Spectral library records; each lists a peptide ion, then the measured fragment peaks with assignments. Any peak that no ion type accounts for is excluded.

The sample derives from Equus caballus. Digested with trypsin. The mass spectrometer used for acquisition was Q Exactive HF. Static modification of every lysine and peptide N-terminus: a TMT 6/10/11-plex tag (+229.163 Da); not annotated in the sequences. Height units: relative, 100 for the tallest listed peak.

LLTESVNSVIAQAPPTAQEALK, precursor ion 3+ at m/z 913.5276
mass=1183.688;height=100.00 = y9
mass=592.347;height=89.84 = y9(2+)
mass=230.170;height=61.08 = whole tag
mass=376.275;height=37.96 = y1
mass=773.460;height=36.13 = b5
mass=1055.593;height=36.08 = b8-H2O
mass=872.528;height=34.40 = b6
mass=1073.603;height=34.01 = b8
mass=800.471;height=33.06 = y5-NH3
mass=1172.672;height=27.61 = b9
mass=560.396;height=27.44 = y3
mass=1086.633;height=23.55 = y8
mass=686.428;height=22.84 = b4
mass=1154.661;height=20.76 = b9-H2O
mass=489.359;height=19.62 = y2
mass=986.571;height=19.26 = b7
mass=200.103;height=18.05 = int AQ
mass=689.439;height=16.53 = y4
mass=755.450;height=15.72 = b5-H2O
mass=1285.757;height=14.69 = b10
mass=854.515;height=13.32 = b6-H2O
mass=184.072;height=13.27 = int NS-H2O
mass=817.498;height=12.56 = y5
mass=888.534;height=12.56 = y6
mass=456.338;height=11.41 = b2
mass=1254.726;height=10.44 = y10
mass=989.583;height=10.41 = y7
mass=557.385;height=9.91 = b3
mass=543.820;height=9.43 = y8(2+)
mass=1356.794;height=9.27 = b11
mass=343.254;height=8.66 = b1
mass=185.128;height=8.44 = int IA
mass=624.298;height=7.79 = int PPTAQE
mass=367.197;height=7.60 = int APPT
mass=495.256;height=7.56 = int PPTAQ
mass=202.082;height=7.32 = int NS
mass=313.186;height=7.01 = int IAQ
mass=296.160;height=6.95 = int PPT
Posterior probability: 99%

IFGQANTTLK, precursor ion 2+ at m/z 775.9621
mass=230.170;height=100.00 = whole tag
mass=343.254;height=33.06 = b1
mass=376.275;height=26.39 = y1
mass=315.259;height=26.17 = a1
mass=1208.683;height=14.62 = y9
mass=675.402;height=12.13 = b4
mass=490.322;height=10.82 = b2
mass=489.359;height=9.41 = y2
mass=1061.615;height=9.08 = y8
mass=805.497;height=8.34 = y5
mass=876.535;height=7.90 = y6
mass=590.407;height=7.47 = y3
mass=767.457;height=7.36 = parent-NH3(2+)
mass=691.454;height=7.30 = y4
mass=547.343;height=6.49 = b3
mass=860.481;height=6.38 = b6
mass=746.438;height=6.21 = b5
mass=120.081;height=5.04 = immonium F
mass=1062.584;height=4.99 = b8
mass=961.530;height=4.87 = b7
mass=647.406;height=4.56 = a4
mass=1175.664;height=3.78 = b9
mass=766.965;height=3.61 = parent-H2O(2+)
mass=1044.568;height=3.48 = b8-H2O
mass=1157.649;height=2.27 = b9-H2O
mass=462.328;height=2.15 = a2
mass=333.155;height=1.94 = int FGQ
Posterior probability: 99%

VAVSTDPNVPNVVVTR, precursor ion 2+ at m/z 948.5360
mass=1094.631;height=100.00 = y10
mass=802.450;height=47.78 = b6
mass=230.170;height=41.06 = whole tag
mass=400.275;height=39.55 = b2
mass=329.238;height=34.11 = b1
mass=301.243;height=23.60 = a1
mass=499.344;height=23.19 = b3
mass=311.171;height=15.08 = int PNV
mass=784.469;height=14.59 = y7
mass=212.103;height=12.82 = int PN
mass=175.119;height=12.44 = y1
mass=1568.845;height=10.40 = y15 iso1
mass=586.375;height=9.91 = b4
mass=1567.843;height=9.78 = y15
mass=1112.614;height=9.72 = b9
mass=1397.738;height=9.60 = y13
mass=410.239;height=8.46 = int VPNV
mass=1013.546;height=8.11 = b8
mass=471.349;height=5.32 = a3
mass=372.280;height=5.04 = a2
mass=1496.805;height=5.01 = y14
mass=687.422;height=4.14 = b5
mass=509.308;height=3.69 = int PNVVV
mass=1077.605;height=3.59 = y10-NH3
mass=1310.707;height=3.26 = y12
mass=1209.657;height=3.24 = b10
mass=474.303;height=3.19 = y4
mass=276.166;height=3.16 = y2
mass=1084.620;height=3.13 = a9
mass=767.439;height=3.12 = y7-NH3
mass=375.235;height=3.00 = y3
mass=883.535;height=2.90 = y8
mass=940.034;height=2.64 = parent-NH3(2+)
mass=621.334;height=2.55 = int PNVPNV
mass=259.140;height=2.42 = y2-NH3
mass=669.412;height=1.81 = b5-H2O
mass=573.371;height=1.63 = y5
mass=670.383;height=1.58 = y6-NH3
mass=184.108;height=1.57 = int PN-CO
mass=939.535;height=1.56 = parent-H2O(2+)
mass=980.552;height=1.38 = y9-NH3
mass=158.092;height=1.32 = y1-NH3
mass=659.428;height=1.29 = a5
Posterior probability: 99%